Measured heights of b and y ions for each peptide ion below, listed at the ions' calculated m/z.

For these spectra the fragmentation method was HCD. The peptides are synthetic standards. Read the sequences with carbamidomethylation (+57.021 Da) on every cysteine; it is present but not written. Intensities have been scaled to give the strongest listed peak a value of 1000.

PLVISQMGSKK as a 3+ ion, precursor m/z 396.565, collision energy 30
1. 147.113  216 [y1]
2. 210.134  68 [y4++]
3. 211.144  893 [b2]
4. 275.208  175 [y2]
5. 275.655  64 [y5++]
6. 310.213  991 [b3]
7. 339.684  10 [y6++]
8. 362.240  135 [y3]
9. 383.200  40 [y7++]
10. 419.261  1000 [y4]
11. 423.297  379 [b4]
12. 439.742  100 [y8++]
13. 489.276  57 [y9++]
14. 510.329  177 [b5]
15. 545.818  10 [y10++]
16. 550.302  661 [y5]
17. 638.387  64 [b6]
18. 678.360  56 [y6]
19. 765.392  478 [y7]
20. 878.476  207 [y8]
21. 977.545  17 [y9]

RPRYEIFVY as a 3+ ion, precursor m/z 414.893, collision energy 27
1. 182.081  468 [y1]
2. 281.150  15 [y2]
3. 287.166  6 [b4++]
4. 351.688  143 [b5++]
5. 408.230  210 [b6++]
6. 481.764  1000 [b7++]
7. 531.298  400 [b8++]
8. 702.368  9 [b5]
9. 815.452  32 [b6]
10. 962.521  90 [b7]

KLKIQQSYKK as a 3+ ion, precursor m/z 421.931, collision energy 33
1. 147.113  1000 [y1]
2. 242.186  547 [b2]
3. 275.208  281 [y2]
4. 306.216  59 [b5++]
5. 438.271  163 [y3]
6. 447.756  101 [y7++]
7. 511.803  416 [y8++]
8. 525.303  436 [y4]
9. 568.345  434 [y9++]
10. 653.362  218 [y5]
11. 781.420  331 [y6]
12. 894.504  718 [y7]
13. 989.578  100 [b8]

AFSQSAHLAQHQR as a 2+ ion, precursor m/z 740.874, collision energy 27
1. 175.119  188 [y1]
2. 303.178  190 [y2]
3. 568.295  154 [y4]
4. 631.821  1000 [y11++]
5. 639.332  934 [y5]
6. 752.416  457 [y6]
7. 842.416  488 [b8]
8. 889.475  889 [y7]
9. 913.453  197 [b9]
10. 960.512  205 [y8]
11. 1047.544  595 [y9]
12. 1262.635  199 [y11]

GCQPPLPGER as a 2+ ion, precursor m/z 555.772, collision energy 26
1. 175.119  13 [y1]
2. 218.059  195 [b2]
3. 334.690  32 [y6++]
4. 346.118  135 [b3]
5. 361.183  6 [y3]
6. 383.216  462 [y7++]
7. 443.171  24 [b4]
8. 447.246  18 [y8++]
9. 458.236  272 [y4]
10. 527.261  4 [y9++]
11. 571.320  10 [y5]
12. 653.308  50 [b6]
13. 668.373  158 [y6]
14. 765.425  1000 [y7]
15. 893.484  100 [y8]

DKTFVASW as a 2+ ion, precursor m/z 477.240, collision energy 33
1. 205.097  1000 [y1]
2. 244.129  121 [b2]
3. 292.129  751 [y2]
4. 296.160  2 [b5++]
5. 331.679  4 [b6++]
6. 363.166  45 [y3]
7. 375.195  6 [b7++]
8. 462.235  18 [y4]
9. 492.245  80 [b4]
10. 591.314  116 [b5]
11. 609.303  4 [y5]
12. 662.351  95 [b6]
13. 749.383  59 [b7]

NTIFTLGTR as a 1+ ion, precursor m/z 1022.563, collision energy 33
1. 175.119  1000 [y1]
2. 216.098  646 [b2]
3. 276.167  97 [y2]
4. 329.182  778 [b3]
5. 333.188  243 [y3]
6. 446.272  301 [y4]
7. 476.250  324 [b4]
8. 547.320  193 [y5]
9. 577.298  297 [b5]
10. 694.388  148 [y6]
11. 807.472  144 [y7]